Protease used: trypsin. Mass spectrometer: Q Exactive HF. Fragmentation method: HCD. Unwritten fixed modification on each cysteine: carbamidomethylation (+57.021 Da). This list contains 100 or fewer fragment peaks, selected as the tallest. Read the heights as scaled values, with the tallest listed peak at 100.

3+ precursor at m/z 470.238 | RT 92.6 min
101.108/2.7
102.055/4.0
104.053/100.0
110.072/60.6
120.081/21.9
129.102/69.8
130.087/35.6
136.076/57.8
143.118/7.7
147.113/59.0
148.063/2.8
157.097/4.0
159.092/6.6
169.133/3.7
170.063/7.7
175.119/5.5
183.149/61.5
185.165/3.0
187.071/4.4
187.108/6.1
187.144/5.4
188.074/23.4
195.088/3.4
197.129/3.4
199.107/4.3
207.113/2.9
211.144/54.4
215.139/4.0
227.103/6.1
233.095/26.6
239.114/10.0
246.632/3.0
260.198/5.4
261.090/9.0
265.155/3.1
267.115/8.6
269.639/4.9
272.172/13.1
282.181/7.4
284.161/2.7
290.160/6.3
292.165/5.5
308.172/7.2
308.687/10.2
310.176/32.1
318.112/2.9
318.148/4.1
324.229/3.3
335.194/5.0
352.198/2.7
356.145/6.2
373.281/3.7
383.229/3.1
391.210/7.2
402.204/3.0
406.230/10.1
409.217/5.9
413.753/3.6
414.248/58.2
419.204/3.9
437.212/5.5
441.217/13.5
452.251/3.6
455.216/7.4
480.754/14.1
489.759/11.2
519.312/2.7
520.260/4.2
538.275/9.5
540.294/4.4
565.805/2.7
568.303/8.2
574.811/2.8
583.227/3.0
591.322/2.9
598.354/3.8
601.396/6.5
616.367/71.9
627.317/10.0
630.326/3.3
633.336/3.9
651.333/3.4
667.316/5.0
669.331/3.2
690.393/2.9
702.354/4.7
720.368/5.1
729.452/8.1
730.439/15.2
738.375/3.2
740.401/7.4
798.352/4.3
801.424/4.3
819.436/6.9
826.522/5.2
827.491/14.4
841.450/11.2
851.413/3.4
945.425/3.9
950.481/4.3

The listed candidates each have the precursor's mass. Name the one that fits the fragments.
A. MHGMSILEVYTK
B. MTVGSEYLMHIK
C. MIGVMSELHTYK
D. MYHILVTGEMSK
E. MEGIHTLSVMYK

Option E: MEGIHTLSVMYK. Matches (b and y ions) = 1 for A, 3 for B, 2 for C, 1 for D and 10 for E.

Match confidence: near certain
Assignments: immonium M (104.05), y(1)-H2O (129.10), immonium H (110.07), y(1) (147.11), immonium Y (136.08), y(1)-NH3 (130.09), y(2) (310.18), a(2) (233.10), y(8)-H2O^2+ (480.75), y(3) (441.22), y(8)^2+ (489.76), y(7) (841.45), y(5) (627.32), b(2) (261.09), y(6) (740.40), int GIH (308.17), int GIHT (409.22), int EGIH (437.21), y(2)-H2O (292.17), b(9)-H2O (950.48), int SVM (318.15), immonium E (102.06), b(8)-H2O (851.41), y(11)-H2O^2+ (630.33), b(3) (318.11), y(10)^2+ (574.81), y(10)-H2O^2+ (565.81), int IHT (352.20), immonium K (101.11)
Probably co-isolated: LPEEVLLK (2+, m/z 470.79): b(2) (211.14), y(2) (260.20), y(3) (373.28), y(5) (601.40), y(6) (730.44), y(7) (827.49)